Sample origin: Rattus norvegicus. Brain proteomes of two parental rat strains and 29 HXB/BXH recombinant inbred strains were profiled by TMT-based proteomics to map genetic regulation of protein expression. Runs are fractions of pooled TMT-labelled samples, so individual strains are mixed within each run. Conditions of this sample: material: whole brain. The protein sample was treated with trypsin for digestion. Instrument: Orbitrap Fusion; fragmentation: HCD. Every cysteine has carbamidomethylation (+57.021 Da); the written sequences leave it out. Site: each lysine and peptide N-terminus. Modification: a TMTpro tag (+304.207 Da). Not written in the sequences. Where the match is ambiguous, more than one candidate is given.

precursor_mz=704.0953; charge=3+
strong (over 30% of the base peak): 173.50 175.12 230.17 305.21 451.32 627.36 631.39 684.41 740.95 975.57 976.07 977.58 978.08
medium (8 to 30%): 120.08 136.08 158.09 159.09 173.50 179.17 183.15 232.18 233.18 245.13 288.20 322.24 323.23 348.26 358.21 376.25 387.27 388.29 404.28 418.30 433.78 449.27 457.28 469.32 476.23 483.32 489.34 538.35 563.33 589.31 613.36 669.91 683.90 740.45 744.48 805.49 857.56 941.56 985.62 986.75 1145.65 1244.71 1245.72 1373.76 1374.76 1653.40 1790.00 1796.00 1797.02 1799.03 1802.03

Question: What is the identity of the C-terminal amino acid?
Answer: Arginine, symbol R.

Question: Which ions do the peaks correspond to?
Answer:
175.12,y1 +R
387.27,y3 +LV
631.39,y5 +PF
744.48,y6 +L
857.56,y7 +L
985.62,y8 +Q
1145.65,y9 +C
1244.71,y10 +V
1373.76,y11 +E
433.78,b2++ +KE
483.32,b3++ +V
563.33,b4++ +C
627.36,b5++ +Q
683.90,b6++ +L
740.45,b7++ +L
158.09,y1-NH3
358.21,internal LPF
457.28,internal PFLV
120.08,imm F
305.21,whole tag
1374.76,y11 13C

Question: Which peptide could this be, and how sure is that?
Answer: {"KEVCQLLPFLVR": 0.99}